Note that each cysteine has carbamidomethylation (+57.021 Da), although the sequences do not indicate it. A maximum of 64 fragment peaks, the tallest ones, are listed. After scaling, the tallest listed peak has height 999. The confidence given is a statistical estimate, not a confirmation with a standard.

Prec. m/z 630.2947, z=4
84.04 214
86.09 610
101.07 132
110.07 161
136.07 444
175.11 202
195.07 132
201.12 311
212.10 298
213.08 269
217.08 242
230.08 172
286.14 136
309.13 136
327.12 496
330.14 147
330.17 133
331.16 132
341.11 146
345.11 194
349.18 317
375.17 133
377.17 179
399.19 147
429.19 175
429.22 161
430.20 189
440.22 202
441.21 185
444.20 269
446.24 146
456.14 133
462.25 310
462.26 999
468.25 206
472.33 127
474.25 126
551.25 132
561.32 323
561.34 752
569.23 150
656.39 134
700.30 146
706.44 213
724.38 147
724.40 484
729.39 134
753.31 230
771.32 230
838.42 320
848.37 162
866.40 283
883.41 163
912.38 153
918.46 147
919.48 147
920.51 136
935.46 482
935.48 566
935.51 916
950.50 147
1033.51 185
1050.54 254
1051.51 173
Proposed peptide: TDLNPDNLQGGDDLDPNYVLSSR - 90%
Chemical formula: C105H164N30O42
Monoisotopic mass: 2517.1619 Da
Precursor mass error: -4.9 ppm
Bonds covered: 7 of 22
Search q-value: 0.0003
Measured neutral mass: 2517.150 Da
Fragment ions: 86.09 -> imm L/I | 230.08 -> internal GGD | 330.17 -> b3 | 444.20 -> b4 | 462.26 -> y4 | 468.25 -> y8++ | 561.34 -> y5 | 724.40 -> y6 | 753.31 -> b7-NH3 | 866.40 -> b8-NH3 | 883.41 -> b8 | 918.46 -> y8-NH3 | 935.48 -> y8 | 1033.51 -> y9-NH3

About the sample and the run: Taxonomy: Homo sapiens. Conditions of this sample: strain: 201B7 (induced pluripotent stem cell line); material: cells. The enzyme used for digestion was trypsin. Instrument | TripleTOF 5600.